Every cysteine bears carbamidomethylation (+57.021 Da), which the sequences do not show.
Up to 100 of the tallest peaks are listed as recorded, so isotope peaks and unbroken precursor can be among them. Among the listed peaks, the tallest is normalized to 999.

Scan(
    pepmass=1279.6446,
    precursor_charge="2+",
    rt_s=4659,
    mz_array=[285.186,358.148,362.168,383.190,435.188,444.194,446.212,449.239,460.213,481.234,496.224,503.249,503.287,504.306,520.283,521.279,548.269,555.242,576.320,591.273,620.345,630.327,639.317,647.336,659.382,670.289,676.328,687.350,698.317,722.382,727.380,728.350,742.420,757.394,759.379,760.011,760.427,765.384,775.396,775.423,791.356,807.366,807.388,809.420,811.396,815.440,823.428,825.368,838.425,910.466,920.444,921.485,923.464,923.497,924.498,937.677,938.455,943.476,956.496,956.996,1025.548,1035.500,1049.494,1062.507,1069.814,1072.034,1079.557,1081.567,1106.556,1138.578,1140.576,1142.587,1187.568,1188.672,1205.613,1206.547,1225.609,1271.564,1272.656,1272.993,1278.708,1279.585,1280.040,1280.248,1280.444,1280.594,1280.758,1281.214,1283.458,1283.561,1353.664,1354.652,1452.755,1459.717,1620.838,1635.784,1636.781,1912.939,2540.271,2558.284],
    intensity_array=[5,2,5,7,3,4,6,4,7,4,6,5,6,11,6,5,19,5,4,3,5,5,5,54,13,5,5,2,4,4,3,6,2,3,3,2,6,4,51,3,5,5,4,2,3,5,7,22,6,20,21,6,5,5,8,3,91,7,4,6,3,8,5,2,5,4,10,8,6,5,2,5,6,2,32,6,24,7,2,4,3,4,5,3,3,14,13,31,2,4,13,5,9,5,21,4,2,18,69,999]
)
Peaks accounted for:
2558.284,parent
938.455,b8
647.336,b6
775.396,b7
1205.613,b11
1225.609,y12
920.444,b8-H2O
1620.838,y16
910.466,a8
548.269,b5
1353.664,y13
659.382,y6
1079.557,y20 2+
1452.755,y14
1035.500,b9
1081.567,y10
460.213,int. QYPA
383.190,b4-H2O
503.287,y4
1106.556,b10
1187.568,y22 2+
760.427,y7
362.168,int. DFV
1138.578,y11
1459.717,b14-H2O
923.497,y8
1635.784,b16
757.394,b7-H2O
1636.781,b16 isotope
742.420,y7-H2O
Putative peptide: ALTDFVQYPAVQSGGTYTGVSQLR
Estimated probability: 90%
PTMs: none; Formula: C114H176N30O37; Precursor error: -2.6 ppm; Bond coverage: 16 of 23; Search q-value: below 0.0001; Residues the ladder does not order: A1-L2, T3-D4, G15-T16, G19-V20, S21-R24

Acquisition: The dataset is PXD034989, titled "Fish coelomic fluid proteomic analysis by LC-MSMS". Proteins were cut into peptides with trypsin. Data were collected on timsTOF Pro.